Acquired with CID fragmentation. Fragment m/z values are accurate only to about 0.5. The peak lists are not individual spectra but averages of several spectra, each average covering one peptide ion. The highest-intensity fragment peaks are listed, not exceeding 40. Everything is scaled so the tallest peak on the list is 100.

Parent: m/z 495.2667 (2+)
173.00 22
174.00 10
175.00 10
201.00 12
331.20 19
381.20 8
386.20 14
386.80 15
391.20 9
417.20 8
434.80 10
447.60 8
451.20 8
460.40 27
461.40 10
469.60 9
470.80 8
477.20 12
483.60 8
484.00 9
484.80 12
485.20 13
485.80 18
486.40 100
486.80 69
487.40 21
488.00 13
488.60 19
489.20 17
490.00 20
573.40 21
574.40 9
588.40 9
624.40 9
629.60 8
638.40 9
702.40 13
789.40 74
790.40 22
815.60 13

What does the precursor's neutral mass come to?
Computed: 988.519 Da. Method: (m/z − 1.00728) × 2.

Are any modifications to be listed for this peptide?
No.

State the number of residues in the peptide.
9 amino acid residues.

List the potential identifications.
1. SLSELEGVR (confidence 99%)

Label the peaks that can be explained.
a2: 173.00
b2: 201.00
y3: 331.20
b4: 417.20
y4: 460.40
y4 13C: 461.40
precursor-18^2: 486.40
y5: 573.40
y5 13C: 574.40
y6: 702.40
y7: 789.40
y7 13C: 790.40
b8: 815.60

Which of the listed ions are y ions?
y3, y4, y5, y6 and y7.

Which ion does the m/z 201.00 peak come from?
The signal at m/z 201.00 is annotated b2: the first 2 residues (SL), charge 1+.

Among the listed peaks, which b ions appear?
b2, b4 and b8.

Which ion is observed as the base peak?
Ion precursor-18^2 is the peak at m/z 486.40: the whole peptide after loss of water.